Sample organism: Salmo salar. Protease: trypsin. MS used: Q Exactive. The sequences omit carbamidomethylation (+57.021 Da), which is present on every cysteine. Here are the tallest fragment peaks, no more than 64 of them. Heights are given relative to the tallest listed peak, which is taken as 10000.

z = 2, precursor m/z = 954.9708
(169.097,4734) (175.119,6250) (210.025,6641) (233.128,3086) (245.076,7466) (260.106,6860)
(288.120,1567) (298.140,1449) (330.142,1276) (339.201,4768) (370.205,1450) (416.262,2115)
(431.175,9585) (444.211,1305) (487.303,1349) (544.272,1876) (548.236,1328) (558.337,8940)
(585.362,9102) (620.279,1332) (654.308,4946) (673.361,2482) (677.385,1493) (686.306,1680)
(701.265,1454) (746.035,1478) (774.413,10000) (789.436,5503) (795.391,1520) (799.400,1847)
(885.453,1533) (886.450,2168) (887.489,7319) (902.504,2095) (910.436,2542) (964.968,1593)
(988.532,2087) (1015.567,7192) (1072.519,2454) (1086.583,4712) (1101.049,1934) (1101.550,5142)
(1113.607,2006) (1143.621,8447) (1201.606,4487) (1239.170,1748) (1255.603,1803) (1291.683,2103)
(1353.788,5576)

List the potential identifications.
APYSEAFGAQLTDAAAAVR
Match probability: 0.99

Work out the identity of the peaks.
b2 (169.097) | y1 (175.119) | internal-SEA (288.120) | y4 (416.262) | y5 (487.303) | b5 (548.236) | y6 (558.337) | y7 (673.361) | y8 (774.413) | y9 (887.489) | y18-H2O^2 (910.436) | y10 (1015.567) | y11 (1086.583) | y12 (1143.621)

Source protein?
Apolipoprotein A-I (APOA1, B5XBH3), residues 85 to 103.

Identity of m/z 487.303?
The identity of the m/z 487.303 peak is y5: the last 5 residues (AAAVR), charge 1+.

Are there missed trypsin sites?
No, none.

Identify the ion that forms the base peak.
Ion: y8. m/z: 774.413. Corresponds to the last 8 residues (TDAAAAVR), charge 1+.